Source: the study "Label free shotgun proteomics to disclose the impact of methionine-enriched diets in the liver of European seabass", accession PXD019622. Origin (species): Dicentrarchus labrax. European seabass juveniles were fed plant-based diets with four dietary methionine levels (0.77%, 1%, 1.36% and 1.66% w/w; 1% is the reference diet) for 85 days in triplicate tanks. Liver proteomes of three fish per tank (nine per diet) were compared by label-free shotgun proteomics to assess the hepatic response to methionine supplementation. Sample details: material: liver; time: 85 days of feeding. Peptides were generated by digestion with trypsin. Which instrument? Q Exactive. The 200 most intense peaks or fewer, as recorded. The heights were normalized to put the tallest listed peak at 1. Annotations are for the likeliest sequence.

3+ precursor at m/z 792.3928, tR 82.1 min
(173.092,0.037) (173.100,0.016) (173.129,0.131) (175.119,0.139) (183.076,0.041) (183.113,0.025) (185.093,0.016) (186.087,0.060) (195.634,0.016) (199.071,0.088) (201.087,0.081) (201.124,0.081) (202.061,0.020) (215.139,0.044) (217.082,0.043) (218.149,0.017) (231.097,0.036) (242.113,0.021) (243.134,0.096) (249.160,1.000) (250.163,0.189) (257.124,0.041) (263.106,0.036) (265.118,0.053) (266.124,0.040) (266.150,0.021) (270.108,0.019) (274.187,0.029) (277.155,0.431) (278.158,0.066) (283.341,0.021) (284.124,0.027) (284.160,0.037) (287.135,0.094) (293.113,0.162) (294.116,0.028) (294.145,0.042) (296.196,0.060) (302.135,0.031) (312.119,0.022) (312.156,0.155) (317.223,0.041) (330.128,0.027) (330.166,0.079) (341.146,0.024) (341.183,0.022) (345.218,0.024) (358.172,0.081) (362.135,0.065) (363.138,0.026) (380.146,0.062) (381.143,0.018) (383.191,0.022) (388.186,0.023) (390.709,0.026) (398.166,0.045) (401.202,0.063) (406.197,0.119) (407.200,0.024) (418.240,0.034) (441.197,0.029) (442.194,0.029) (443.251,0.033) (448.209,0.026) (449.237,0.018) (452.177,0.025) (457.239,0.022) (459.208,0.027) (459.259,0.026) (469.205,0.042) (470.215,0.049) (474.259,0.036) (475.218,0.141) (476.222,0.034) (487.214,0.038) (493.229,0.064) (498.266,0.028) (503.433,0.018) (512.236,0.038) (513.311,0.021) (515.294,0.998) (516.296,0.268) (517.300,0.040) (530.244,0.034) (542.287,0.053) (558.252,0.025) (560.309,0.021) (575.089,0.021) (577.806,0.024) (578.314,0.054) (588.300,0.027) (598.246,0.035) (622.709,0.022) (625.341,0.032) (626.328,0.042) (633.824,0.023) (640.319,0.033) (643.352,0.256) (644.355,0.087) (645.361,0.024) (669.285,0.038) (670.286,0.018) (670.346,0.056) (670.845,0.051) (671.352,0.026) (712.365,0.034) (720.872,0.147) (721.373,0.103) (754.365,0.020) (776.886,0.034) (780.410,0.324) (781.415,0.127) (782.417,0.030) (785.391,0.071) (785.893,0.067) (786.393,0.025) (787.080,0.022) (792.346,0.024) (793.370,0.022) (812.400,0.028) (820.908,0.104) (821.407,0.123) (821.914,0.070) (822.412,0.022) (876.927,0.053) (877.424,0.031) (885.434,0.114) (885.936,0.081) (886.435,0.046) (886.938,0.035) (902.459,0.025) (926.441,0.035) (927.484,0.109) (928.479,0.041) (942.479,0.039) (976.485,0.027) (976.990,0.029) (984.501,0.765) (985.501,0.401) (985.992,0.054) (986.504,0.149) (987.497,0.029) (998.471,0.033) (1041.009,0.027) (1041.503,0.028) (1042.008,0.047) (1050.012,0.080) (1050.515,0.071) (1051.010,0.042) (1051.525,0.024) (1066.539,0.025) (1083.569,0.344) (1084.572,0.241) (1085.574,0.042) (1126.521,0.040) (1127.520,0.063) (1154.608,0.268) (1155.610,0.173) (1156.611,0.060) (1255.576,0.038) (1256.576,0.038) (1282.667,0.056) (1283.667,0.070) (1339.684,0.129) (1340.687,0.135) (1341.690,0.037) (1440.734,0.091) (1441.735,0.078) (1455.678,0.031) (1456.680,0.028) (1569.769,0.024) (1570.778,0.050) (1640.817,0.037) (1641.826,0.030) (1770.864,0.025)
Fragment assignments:
mz,ion
175.119,y1 +R
274.187,y2 +V
418.240,y4 +GS
515.294,y5 +P
643.352,y6 +Q
780.410,y7 +H
390.709,y7^2+
927.484,y8 +F
984.501,y9 +G
1083.569,y10 +V
542.287,y10^2+
1154.608,y11 +A
577.806,y11^2+
1282.667,y12 +Q
1339.684,y13 +G
670.346,y13^2+
1440.734,y14 +T
720.872,y14^2+
1569.769,y15 +E
785.391,y15^2+
1640.817,y16 +A
820.908,y16^2+
885.434,y17^2+ +E
1050.012,y20^2+ +ESL
277.155,b2 +LY
406.197,b3 +E
493.229,b4 +S
498.266,y5-NH3
625.341,y6-H2O
626.328,y6-NH3
1066.539,y10-NH3
776.886,y15-NH3^2+
812.400,y16-NH3^2+
876.927,y17-NH3^2+
976.485,y19-H2O^2+
1041.009,y20-H2O^2+
388.186,b3-H2O
475.218,b4-H2O
588.300,b5-H2O
249.160,a2
173.092,internal EA-CO
173.129,internal SL-CO
183.076,internal EA-H2O
183.113,internal SL-H2O
186.087,internal GQ
199.071,internal ES-H2O
201.087,internal EA
201.124,internal SL
215.139,internal LE-CO
217.082,internal ES
231.097,internal ET
242.113,internal PGS
243.134,internal LE
257.124,internal GQA
265.118,internal YE-CO
266.124,internal HQ
284.124,internal AET-H2O
287.135,internal TGQ
293.113,internal YE
302.135,internal AET
312.119,internal EAE-H2O
312.156,internal ESL-H2O
330.128,internal EAE
330.166,internal ESL
341.183,internal PGSV
358.172,internal TGQA
362.135,internal YES-H2O
380.146,internal YES
401.202,internal SLEA
459.208,internal ESLE
470.215,internal GFHQ
250.163,a2 isotope
278.158,b2 isotope
294.116,internal YE isotope
363.138,internal YES-H2O isotope
407.200,b3 isotope
476.222,b4-H2O isotope
516.296,y5 isotope
517.300,y5 2nd isotope
644.355,y6 isotope
645.361,y6 2nd isotope
670.845,y13^2+ isotope
671.352,y13^2+ 2nd isotope
721.373,y14^2+ isotope
781.415,y7 isotope
782.417,y7 2nd isotope
785.893,y15^2+ isotope
786.393,y15^2+ 2nd isotope
821.407,y16^2+ isotope
821.914,y16^2+ 2nd isotope
822.412,y16^2+ 3rd isotope
877.424,y17-NH3^2+ isotope
885.936,y17^2+ isotope
886.435,y17^2+ 2nd isotope
886.938,y17^2+ 3rd isotope
928.479,y8 isotope
976.990,y19-H2O^2+ isotope
985.501,y9 isotope
986.504,y9 2nd isotope
1041.503,y20-H2O^2+ isotope
1042.008,y20-H2O^2+ 2nd isotope
1050.515,y20^2+ isotope
1051.010,y20^2+ 2nd isotope
1084.572,y10 isotope
1085.574,y10 2nd isotope
1155.610,y11 isotope
1156.611,y11 2nd isotope
1283.667,y12 isotope
1340.687,y13 isotope
1341.690,y13 2nd isotope
1441.735,y14 isotope
1641.826,y16 isotope
Candidates, best first:
1. LYESLEAETGQAVGFHQPGSVR (99%)
Modifications: none; Formula: C104H159N29O35; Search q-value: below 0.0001; Order taken from the database: L1-Y2, G19-S20